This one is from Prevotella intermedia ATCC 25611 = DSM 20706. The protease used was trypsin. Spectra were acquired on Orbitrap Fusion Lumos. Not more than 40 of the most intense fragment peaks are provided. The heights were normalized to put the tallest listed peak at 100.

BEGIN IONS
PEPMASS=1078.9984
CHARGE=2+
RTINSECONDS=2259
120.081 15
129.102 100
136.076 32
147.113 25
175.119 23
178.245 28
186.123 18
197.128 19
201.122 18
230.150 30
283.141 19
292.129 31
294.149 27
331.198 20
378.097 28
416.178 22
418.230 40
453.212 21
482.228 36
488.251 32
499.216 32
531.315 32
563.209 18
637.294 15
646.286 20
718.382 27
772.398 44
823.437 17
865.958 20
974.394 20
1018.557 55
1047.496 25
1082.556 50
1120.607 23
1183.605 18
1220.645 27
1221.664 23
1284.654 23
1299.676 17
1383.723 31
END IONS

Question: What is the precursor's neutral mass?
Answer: A neutral mass of 2155.982 Da follows from (m/z − 1.00728) × 2.

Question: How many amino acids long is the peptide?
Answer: Length: 18 residues.

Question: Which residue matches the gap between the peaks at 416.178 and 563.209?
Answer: It works out to 147.031, which fits methionine (M) with oxidation (residue mass 147.035).

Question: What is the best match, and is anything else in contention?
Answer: GKDDM(+15.99)FYTTPVYQLSTM(+15.99)K (99%)

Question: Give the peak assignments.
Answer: immonium F (120.081), y(1)-18 (129.102), immonium Y (136.076), y(1) (147.113), b(2) (186.123), y(2)-64 (230.150), b(3)-18 (283.141), y(2) (294.149), y(3)-64 (331.198), internal DDM(+15.99) (378.097), b(4) (416.178), y(4)-64 (418.230), y(4) (482.228), internal PVYQ (488.251), b(5)-64 (499.216), y(5)-64 (531.315), b(5) (563.209), b(6)-64 (646.286), b(8) (974.394), y(9)-64 (1018.557), y(9) (1082.556), y(10) (1183.605), y(11) (1284.654), y(12)-64 (1383.723)

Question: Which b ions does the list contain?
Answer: b2, b4, b5 and b8.

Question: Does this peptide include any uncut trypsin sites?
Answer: Uncut after K2; total 1.